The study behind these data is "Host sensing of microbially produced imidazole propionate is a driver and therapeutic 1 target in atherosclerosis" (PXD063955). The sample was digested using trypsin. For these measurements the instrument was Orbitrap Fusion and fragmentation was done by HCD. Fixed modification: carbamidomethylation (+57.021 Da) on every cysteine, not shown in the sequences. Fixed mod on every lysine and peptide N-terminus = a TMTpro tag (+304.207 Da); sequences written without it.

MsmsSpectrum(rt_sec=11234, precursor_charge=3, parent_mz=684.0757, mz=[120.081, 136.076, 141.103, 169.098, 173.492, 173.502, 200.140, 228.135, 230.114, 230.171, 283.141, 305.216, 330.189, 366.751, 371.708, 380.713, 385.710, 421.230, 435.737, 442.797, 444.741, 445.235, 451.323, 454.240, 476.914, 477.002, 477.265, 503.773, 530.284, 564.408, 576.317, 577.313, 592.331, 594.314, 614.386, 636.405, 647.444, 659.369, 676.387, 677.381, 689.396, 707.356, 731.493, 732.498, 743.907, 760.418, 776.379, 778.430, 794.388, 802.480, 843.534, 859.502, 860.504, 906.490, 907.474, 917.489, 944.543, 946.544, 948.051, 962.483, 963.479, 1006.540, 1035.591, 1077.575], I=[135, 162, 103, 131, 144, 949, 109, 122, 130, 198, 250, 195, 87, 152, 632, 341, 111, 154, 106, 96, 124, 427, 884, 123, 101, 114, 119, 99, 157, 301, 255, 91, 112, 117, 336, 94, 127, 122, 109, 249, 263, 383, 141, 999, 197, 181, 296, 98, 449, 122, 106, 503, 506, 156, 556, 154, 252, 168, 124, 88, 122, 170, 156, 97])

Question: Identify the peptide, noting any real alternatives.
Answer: GDVTTQ(+0.98)VALQPALK - 99%

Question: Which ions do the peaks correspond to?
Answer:
305.22  tag ion
366.75  y(4)++
451.32  y(1)
477.27  b(2)
564.41  y(2)
659.37  b(4)-H2O
677.38  b(4)
732.50  y(4)
760.42  b(5)-H2O
778.43  b(5)
843.53  y(5)-NH3
907.47  b(6)
1006.54  b(7)
1077.58  b(8)